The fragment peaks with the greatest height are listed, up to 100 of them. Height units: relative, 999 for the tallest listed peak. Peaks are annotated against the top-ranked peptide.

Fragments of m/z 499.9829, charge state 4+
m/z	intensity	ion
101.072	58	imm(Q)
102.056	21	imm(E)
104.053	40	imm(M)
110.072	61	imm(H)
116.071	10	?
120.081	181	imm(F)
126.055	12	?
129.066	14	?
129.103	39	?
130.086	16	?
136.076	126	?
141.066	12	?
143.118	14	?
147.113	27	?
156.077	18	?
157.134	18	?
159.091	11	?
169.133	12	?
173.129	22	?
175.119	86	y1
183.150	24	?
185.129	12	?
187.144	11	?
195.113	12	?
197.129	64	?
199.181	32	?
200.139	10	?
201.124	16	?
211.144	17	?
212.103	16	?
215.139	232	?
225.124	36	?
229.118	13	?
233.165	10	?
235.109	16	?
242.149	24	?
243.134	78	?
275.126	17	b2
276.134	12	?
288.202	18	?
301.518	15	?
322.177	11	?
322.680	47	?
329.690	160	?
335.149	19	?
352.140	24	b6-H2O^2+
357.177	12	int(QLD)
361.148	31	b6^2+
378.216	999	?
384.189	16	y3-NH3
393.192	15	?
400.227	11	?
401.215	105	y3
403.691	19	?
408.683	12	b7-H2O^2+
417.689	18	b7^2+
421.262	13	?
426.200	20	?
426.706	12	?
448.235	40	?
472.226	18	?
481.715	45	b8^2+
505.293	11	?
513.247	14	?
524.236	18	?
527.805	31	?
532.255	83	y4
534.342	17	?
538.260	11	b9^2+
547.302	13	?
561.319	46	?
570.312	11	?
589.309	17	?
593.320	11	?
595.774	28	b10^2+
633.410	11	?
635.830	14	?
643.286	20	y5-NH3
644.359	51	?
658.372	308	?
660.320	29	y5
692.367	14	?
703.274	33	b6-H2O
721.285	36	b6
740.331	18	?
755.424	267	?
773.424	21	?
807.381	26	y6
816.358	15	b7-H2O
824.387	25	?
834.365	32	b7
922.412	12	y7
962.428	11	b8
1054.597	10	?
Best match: HHQC[+57.0215]GTIQLDFQMPER
Probability correct: 0.99
Alternatives: none
Theoretical neutral mass: 1995.9043 Da; Precursor error: -0.9 ppm; Matched intensity: 24%; Backbone bonds with an ion: 10 of 15; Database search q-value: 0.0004; Protein match: Probable threonine--tRNA ligase, cytoplasmic (TARS2, A0A8V1AKI4); Protein's organism: Gallus gallus

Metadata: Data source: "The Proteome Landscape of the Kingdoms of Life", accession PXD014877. Sample conditions: organism: Gallus gallus; fraction: high-pH fraction 7. The protease used was trypsin. Peptides were fragmented with HCD and the spectra were recorded on Q Exactive.